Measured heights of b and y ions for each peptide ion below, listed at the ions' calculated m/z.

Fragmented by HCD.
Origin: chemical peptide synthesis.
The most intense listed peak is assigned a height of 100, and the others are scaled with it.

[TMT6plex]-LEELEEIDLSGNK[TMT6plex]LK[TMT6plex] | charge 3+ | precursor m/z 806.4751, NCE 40
343.2543 87% b1
376.2757 87% y1
423.8125 10% y3^2
472.2969 71% b2
480.8340 9% y4^2
489.3598 46% y2
509.3447 20% y5^2
552.8607 22% y6^2
601.3395 100% b3
609.4027 85% y7^2
666.9162 13% y8^2
714.4235 59% b4
723.4583 13% y9^2
787.9796 8% y10^2
843.4661 79% b5
846.6177 11% y3
852.5009 8% y11^2
909.0428 10% y12^2
960.6606 5% y4
965.0327 9% b13^2
972.5087 79% b6
1017.6821 20% y5
1021.5747 7% b14^2
1038.0854 7% y14^2
1085.5928 19% b7
1104.7141 26% y6
1200.6198 65% b8
1217.7982 14% y7
1313.7037 8% b9
1332.8251 17% y8
1400.7358 6% b10
1445.9092 5% y9
1571.8002 3% b12

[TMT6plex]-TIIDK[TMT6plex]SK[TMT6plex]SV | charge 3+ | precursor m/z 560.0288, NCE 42
205.1183 2% y2
331.2179 77% b1
444.3019 51% b2
503.8367 100% y5^2
515.3391 9% b5^2
557.3860 25% b3
558.8551 6% b6^2
561.3502 18% y6^2
562.3762 18% y3
617.8922 23% y7^2
649.4082 29% y4
672.4130 74% b4
674.4342 31% y8^2
1006.6661 3% y5
1121.6930 5% y6
1234.7771 3% y7

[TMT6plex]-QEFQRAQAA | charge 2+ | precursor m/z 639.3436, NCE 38
161.0921 14% y2
358.2288 51% b1
459.7534 66% b5^2
487.2714 100% b2
495.2719 19% b6^2
516.2889 11% y5
559.3012 62% b7^2
594.8198 30% b8^2
634.3398 77% b3
644.3475 19% y6
762.3984 44% b4
791.4158 41% y7
920.4584 44% y8

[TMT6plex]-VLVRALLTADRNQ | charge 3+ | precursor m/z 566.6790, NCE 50
147.0764 11% y1
261.1194 7% y2
329.2386 79% b1
349.2498 24% b4^2
384.7683 8% b5^2
417.2205 35% y3
441.3103 18% b6^2
442.3227 100% b2
497.8524 10% b7^2
532.2474 7% y4
541.3911 33% b3
548.3762 10% b8^2
583.8948 4% b9^2
603.2845 12% y5
641.4082 19% b10^2
697.4922 4% b4
704.3322 18% y6
768.5293 2% b5
817.4163 12% y7
881.6134 2% b6
930.5003 4% y8
1001.5374 6% y9

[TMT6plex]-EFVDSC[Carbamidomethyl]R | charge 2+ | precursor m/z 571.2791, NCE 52
175.1190 100% y1
335.1496 11% y2
359.2128 100% b1
392.1763 4% y6^2
422.1816 61% y3
506.2812 52% b2
537.2086 4% y4
605.3496 11% b3
636.2770 3% y5
720.3766 15% b4
783.3454 2% y6

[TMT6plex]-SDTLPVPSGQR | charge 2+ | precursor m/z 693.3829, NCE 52
175.1190 43% y1
303.1775 3% y2
317.2022 17% b1
360.1990 6% y3
432.2292 100% b2
447.2310 4% y4
533.2769 60% b3
544.2838 14% y5
643.3522 2% y6
646.3609 26% b4
740.4050 6% y7
743.4137 4% b5
853.4890 2% y8
954.5367 3% y9

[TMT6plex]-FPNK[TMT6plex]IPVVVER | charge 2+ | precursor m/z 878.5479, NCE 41
175.1190 100% y1
304.1616 10% y2
377.2386 81% b1
403.2299 7% y3
502.2984 13% y4
529.8418 47% b5^2
578.3682 6% b6^2
588.3343 10% b3
601.3668 4% y5
627.9023 31% b7^2
641.9059 5% y9^2
677.4366 14% b8^2
690.4323 49% y10^2
698.4196 62% y6
726.9708 7% b9^2
791.4921 9% b10^2
811.5036 18% y7
945.5922 33% b4
1058.6763 16% b5
1282.8044 7% y9
1379.8572 86% y10

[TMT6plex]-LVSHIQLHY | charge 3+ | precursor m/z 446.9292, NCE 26
182.0812 51% y1
319.1401 28% y2
333.7104 51% b4^2
337.1870 5% y5^2
343.2543 7% b1
390.2525 14% b5^2
405.7165 7% y6^2
432.2242 11% y3
442.3227 16% b2
449.2325 3% y7^2
454.2818 100% b6^2
510.8238 46% b7^2
529.3547 59% b3
560.2827 19% y4
579.3533 19% b8^2
666.4136 58% b4
673.3668 47% y5
779.4977 15% b5
810.4257 3% y6
907.5563 10% b6
1020.6403 16% b7

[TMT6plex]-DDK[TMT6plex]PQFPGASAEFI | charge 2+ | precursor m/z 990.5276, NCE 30
132.1019 1% y1
279.1703 5% y2
345.1971 7% b1
460.2241 22% b2
643.8609 4% b7^2
672.3716 8% b8^2
707.8902 24% b9^2
751.4062 21% b10^2
786.9247 26% b11^2
791.3934 21% y8
817.4820 11% b3
851.4460 100% b12^2
924.9803 44% b13^2
938.4618 3% y9
1042.5934 9% b5
1163.5731 4% y11
1189.6617 22% b6
1343.7360 2% b8
1414.7731 2% b9
1501.8051 1% b10
1520.8311 5% y12
1635.8580 1% y13

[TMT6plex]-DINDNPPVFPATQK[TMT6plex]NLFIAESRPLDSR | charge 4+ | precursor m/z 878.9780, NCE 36
175.1190 5% y1
262.1510 100% y2
344.1807 2% y9^3
345.1971 11% b1
415.7276 10% y7^2
458.2812 7% b2
572.3242 8% b3
587.3148 6% y5
687.3511 41% b4
702.0620 2% y16^3
702.3857 2% y12^2
758.0919 11% y18^3
759.4072 1% y13^2
801.3940 66% b5
807.1147 6% y19^3
830.4479 2% y7
872.4884 5% y21^3
898.4468 4% b6
904.8394 13% y22^3
938.0361 1% y14^2
942.8536 2% y23^3
976.1991 1% b22^3
998.5488 1% b14^2
1002.0654 1% y15^2
1030.5276 1% y9
1052.5892 4% y16^2
1055.5703 1% b15^2
1084.5870 30% b25^3
1088.1078 2% y17^2
1094.5680 7% b8
1112.1123 1% b16^2
1113.5977 3% b26^3
1136.6342 27% y18^2
1185.6465 1% b17^2
1210.1683 10% y19^2
1241.6364 5% b9
1259.7026 4% y20^2
1308.2290 13% y21^2
1342.2284 2% b20^2
1356.7554 3% y22^2